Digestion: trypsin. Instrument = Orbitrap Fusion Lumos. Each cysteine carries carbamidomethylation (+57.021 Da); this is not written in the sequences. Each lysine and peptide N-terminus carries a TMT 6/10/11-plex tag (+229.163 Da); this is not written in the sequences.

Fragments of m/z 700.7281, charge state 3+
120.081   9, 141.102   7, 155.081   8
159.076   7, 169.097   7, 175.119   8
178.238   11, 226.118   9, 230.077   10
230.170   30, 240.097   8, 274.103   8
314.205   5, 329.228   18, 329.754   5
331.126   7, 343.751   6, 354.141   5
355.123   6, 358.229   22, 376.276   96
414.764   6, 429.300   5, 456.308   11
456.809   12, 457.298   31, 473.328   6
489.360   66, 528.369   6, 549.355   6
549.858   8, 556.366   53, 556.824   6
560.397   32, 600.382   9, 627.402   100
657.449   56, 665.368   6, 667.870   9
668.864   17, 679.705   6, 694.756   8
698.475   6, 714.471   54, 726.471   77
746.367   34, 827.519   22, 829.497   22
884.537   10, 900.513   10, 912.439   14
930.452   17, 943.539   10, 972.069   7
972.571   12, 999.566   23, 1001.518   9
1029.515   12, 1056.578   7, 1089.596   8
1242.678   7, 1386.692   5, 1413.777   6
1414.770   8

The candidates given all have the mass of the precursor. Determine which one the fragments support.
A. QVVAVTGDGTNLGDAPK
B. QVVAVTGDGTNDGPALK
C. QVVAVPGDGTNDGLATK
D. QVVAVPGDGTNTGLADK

Choice B, QVVAVTGDGTNDGPALK. Match counts for b and y ions: 13 for A, 17 for B, 6 for C and 6 for D.

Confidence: 0.99
What each peak is:
141.102  internal PA-CO
155.081  internal GP
159.076  internal TG
169.097  internal PA
226.118  internal GPA
230.077  internal ND
230.170  cleaved tag
274.103  internal TGD
329.228  y4(2+)
331.126  internal TND
358.229  b1
376.276  y1
429.300  a2
457.298  b2
489.360  y2
528.369  a3
556.366  b3
560.397  y3
627.402  b4
657.449  y4
698.475  a5
714.471  y5
726.471  b5
827.519  b6
829.497  y6
884.537  b7
943.539  y7
999.566  b8
1056.578  b9